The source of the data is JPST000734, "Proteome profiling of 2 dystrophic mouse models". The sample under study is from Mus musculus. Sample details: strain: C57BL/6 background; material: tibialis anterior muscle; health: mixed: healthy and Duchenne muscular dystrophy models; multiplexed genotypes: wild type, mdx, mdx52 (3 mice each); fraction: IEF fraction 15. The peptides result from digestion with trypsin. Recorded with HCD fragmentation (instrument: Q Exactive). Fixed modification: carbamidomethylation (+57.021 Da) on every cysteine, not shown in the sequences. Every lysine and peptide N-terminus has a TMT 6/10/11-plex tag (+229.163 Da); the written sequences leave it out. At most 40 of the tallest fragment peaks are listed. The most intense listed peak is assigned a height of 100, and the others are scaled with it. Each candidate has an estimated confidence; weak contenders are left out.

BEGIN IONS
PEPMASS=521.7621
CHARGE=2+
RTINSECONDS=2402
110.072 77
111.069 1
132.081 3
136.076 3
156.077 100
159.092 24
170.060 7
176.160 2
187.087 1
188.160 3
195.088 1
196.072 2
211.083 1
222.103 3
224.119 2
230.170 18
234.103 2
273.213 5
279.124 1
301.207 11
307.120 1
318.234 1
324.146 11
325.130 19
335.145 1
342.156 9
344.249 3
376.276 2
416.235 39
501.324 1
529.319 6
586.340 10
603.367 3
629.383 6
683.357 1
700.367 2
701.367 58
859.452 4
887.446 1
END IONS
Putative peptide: ADLGDWH
Reliability: very high, 99%
PTMs: only the fixed ones; Formula: C44[13C]4H68N11[15N]O14; Calculated mass: 1041.5082 Da; Error: +1.3 ppm; Share of listed intensity explained: 84%; Bonds covered: 6 of 6; Species: Mus musculus; Precursor neutral mass: 1041.510 Da; Order not fixed by the main ion series: none
Fragment ions:
| m/z | ion |
|---|---|
| 110.072 | imm(H) |
| 156.077 | y1 |
| 159.092 | imm(W) |
| 230.170 | tag ion |
| 273.213 | a1 |
| 301.207 | b1 |
| 324.146 | y2-H2O |
| 342.156 | y2 |
| 416.235 | b2 |
| 501.324 | a3 |
| 529.319 | b3 |
| 586.340 | b4 |
| 683.357 | b5-H2O |
| 701.367 | b5 |
| 859.452 | a6 |
| 887.446 | b6 |